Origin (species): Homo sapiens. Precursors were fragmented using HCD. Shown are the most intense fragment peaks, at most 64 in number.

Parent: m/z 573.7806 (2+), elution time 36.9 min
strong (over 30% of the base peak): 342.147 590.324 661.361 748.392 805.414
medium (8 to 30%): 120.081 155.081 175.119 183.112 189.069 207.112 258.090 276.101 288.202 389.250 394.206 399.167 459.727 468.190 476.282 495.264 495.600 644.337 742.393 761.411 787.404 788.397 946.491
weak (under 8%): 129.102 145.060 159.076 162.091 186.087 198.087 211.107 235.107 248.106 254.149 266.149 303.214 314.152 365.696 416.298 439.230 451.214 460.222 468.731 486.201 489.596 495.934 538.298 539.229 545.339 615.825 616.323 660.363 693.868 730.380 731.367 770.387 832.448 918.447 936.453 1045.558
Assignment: [Gln->pyro-Glu]-QVMGSANSTLR [99%]
Modifications: cyclisation to pyroglutamate on the N-terminus | Formula: C46H79N15O17S | Calculated monoisotopic mass: 1145.5499 Da | Precursor error: -2.8 ppm | Bond coverage: 9 of 10 | Protein match: G-protein coupled receptor family C group 5 member C (GPRC5C, Q9NQ84) | Species: Homo sapiens | Order taken from the database: Q1-V2
Interpreted peaks:
y8: 805.41
y6: 661.36
y5: 590.32
y7: 748.39
b3: 342.15
y4: 476.28
y1: 175.12
y8-H2O: 787.40
b5-H2O: 468.19
a2: 183.11
y3: 389.25
b4: 399.17
internal-MGS-H2O: 258.09
internal-MGS: 276.10
y2: 288.20
internal-MG: 189.07
y9-H2O 2+: 459.73
y8-H2O 2+: 394.21
y6-NH3: 644.34
y7-H2O 2+: 365.70
y9: 936.45
y9 2+: 468.73
b5: 486.20
y7-NH3: 731.37
internal-GS: 145.06
internal-AN: 186.09
y9-NH3 2+: 460.22
internal-SA: 159.08
b6-H2O: 539.23
y7-H2O: 730.38
y9-H2O: 918.45
b2: 211.11
a3: 314.15